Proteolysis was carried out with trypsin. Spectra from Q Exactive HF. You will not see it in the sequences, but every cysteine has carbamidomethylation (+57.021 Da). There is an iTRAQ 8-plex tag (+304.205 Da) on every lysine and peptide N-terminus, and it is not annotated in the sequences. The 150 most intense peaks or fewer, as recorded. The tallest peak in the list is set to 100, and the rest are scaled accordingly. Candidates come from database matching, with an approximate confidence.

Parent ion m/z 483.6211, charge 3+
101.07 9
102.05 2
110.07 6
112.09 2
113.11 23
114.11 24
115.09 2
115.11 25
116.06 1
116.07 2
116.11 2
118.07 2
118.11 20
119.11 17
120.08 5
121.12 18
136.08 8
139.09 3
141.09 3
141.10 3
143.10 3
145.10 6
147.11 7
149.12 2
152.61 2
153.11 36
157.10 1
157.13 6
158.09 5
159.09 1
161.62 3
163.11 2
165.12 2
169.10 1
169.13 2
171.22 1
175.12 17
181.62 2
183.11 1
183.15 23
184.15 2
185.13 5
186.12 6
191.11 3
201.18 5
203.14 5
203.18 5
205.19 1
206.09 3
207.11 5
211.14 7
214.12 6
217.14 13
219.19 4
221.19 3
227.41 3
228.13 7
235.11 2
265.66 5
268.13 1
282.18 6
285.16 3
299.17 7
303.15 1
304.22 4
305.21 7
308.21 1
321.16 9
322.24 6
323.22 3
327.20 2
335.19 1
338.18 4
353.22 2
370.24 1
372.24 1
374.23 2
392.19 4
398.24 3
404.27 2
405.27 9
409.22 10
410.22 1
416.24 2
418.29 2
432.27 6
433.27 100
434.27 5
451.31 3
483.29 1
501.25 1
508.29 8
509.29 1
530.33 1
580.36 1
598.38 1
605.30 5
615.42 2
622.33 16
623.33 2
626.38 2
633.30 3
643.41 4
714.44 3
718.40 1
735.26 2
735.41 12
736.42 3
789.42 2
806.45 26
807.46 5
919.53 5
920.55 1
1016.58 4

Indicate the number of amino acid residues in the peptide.
Residue count: 10.

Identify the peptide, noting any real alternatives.
#1 QPLALNVAYR, 0.99

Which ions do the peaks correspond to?
immonium Q = 101.07 | immonium R-NH3 = 112.09 | reporter ion = 113.11 | reporter ion = 114.11 | reporter ion = 115.11 | reporter ion = 116.11 | reporter ion = 118.11 | reporter ion = 119.11 | reporter ion = 121.12 | immonium Y = 136.08 | internal LA-CO = 157.13 | y1-NH3 = 158.09 | y1 = 175.12 | internal PL-CO = 183.15 | internal PL-CO isotope = 184.15 | internal LA = 185.13 | internal NV-CO = 186.12 | internal AY-CO = 207.11 | internal PL = 211.14 | internal NV = 214.12 | internal LN = 228.13 | internal AY = 235.11 | internal PLA = 282.18 | internal NVA = 285.16 | internal ALN = 299.17 | y2-NH3 = 321.16 | internal LNV = 327.20 | y2 = 338.18 | y3-NH3 = 392.19 | internal ALNV = 398.24 | a1 = 405.27 | y3 = 409.22 | y3 isotope = 410.22 | b1 = 433.27 | b1 isotope = 434.27 | y4 = 508.29 | y4 isotope = 509.29 | b2 = 530.33 | y5-NH3 = 605.30 | a3 = 615.42 | y5 = 622.33 | y5 isotope = 623.33 | b3-NH3 = 626.38 | b3 = 643.41 | b4 = 714.44 | y6-NH3 = 718.40 | y6 = 735.41 | y6 isotope = 736.42 | y7-NH3 = 789.42 | y7 = 806.45 | y7 isotope = 807.46 | y8 = 919.53 | y9 = 1016.58

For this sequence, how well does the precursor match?
The theoretical value, m/z 483.6224, yields a relative error of -2.7 ppm.